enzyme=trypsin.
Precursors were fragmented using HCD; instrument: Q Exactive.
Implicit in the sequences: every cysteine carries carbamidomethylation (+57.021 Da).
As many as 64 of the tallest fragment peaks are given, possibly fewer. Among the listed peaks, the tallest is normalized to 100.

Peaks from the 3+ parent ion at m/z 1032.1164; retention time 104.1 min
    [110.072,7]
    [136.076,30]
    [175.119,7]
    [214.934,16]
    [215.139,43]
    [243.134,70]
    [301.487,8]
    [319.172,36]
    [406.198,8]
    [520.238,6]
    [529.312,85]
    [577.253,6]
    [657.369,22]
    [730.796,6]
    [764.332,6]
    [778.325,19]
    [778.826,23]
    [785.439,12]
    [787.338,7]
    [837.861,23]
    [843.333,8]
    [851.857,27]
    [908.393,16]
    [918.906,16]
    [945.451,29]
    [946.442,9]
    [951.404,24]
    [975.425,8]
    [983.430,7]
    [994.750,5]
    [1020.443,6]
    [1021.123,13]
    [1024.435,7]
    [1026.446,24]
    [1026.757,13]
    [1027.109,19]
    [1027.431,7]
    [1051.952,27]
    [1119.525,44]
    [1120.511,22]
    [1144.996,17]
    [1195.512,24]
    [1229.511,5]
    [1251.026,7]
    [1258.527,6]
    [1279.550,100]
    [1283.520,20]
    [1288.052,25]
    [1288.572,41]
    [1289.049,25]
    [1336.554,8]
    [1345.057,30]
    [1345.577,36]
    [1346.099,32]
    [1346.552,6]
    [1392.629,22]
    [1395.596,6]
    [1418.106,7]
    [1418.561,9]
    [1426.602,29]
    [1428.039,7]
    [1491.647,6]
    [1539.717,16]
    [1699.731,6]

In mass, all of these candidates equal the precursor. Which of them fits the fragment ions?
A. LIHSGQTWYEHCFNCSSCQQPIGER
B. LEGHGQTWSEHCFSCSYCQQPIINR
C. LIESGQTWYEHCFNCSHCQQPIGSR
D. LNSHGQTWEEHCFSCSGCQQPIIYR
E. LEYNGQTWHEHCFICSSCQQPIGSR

Option E. Count of matched b and y ions: 1 for A, 3 for B, 7 for C, 2 for D and 29 for E.

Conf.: 0.99
Peak labels: 175.119 -> y1+, 319.172 -> y3+, 529.312 -> y5+, 657.369 -> y6+, 785.439 -> y7+, 945.451 -> y8+, 1119.525 -> y10+, 1279.550 -> y11+, 1392.629 -> y12+, 1539.717 -> y13+, 1699.731 -> y14+, 918.906 -> y15++, 983.430 -> y16++, 1051.952 -> y17++, 1144.996 -> y18++, 1195.512 -> y19++, 1288.052 -> y21++, 1345.057 -> y22++, 1426.602 -> y23++, 951.404 -> y23+++, 243.134 -> b2+, 406.198 -> b3+, 520.238 -> b4+, 577.253 -> b5+, 1258.527 -> b10+, 1395.596 -> b11+, 778.325 -> b12++, 851.857 -> b13++, 908.393 -> b14++, 1283.520 -> b20++, 1251.026 -> y20-NH3++, 1336.554 -> y22-NH3++, 1418.106 -> y23-NH3++, 975.425 -> b8-NH3+, 843.333 -> b13-NH3++, 215.139 -> a2+, 1026.446 -> precursor-NH3+++, 110.072 -> imm(H), 136.076 -> imm(Y), 778.826 -> b12++ iso1